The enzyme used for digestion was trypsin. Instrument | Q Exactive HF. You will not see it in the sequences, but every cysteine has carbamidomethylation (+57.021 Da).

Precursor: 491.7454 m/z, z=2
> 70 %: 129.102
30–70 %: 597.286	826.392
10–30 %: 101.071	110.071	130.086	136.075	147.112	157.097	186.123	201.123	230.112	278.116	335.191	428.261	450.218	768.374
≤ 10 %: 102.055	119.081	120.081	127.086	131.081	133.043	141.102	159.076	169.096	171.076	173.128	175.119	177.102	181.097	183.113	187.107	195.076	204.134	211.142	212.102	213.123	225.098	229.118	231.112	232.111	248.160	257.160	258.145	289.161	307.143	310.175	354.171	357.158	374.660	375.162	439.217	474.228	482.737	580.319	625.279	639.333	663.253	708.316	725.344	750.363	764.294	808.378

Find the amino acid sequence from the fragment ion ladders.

Precursor at m/z 491.7454 and 2+, hence neutral mass 981.476 Da.

y ladder as read from the C-terminus, with water plus a proton (19.018) as the base:
y1 147.112: +128.094 = K
y2 248.160: +101.048 = T
y3 335.191: +87.031 = S
y4 450.218: +115.027 = D
y5 597.286: +147.068 = F
y6 725.344: +128.058 = Q
y7 826.392: +101.048 = T
Last y ion to MH+: 156.09 = a gap that fits R, or G + V (order open)

b ladder from the N-terminus, baseline proton = 1.007:
b? 157.097: +156.090 = a gap that fits R, or G + V (order open)
b? 258.145: +101.048 = T

These steps get as far as [156.090]TQFDSTK, leaving the gaps open.

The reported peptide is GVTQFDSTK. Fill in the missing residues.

- GV: calculated 156.090, observed 156.090
Its calculated mass is 981.477 Da, and the precursor gives 981.476.

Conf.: 99%
Peak identities: 101.071: imm. Q, 120.081: imm. F, 129.102: a2, 130.086: y1-NH3, 147.112: y1, 157.097: b2, 173.128: int. VT-CO, 183.113: int. VT-H2O, 201.123: int. VT, 212.102: int. TQ-H2O, 230.112: int. TQ, 248.160: y2, 258.145: b3, 335.191: y3, 354.171: y6-H2O++, 450.218: y4, 482.737: prec-H2O++, 597.286: y5, 708.316: y6-NH3, 725.344: y6, 808.378: y7-H2O, 826.392: y7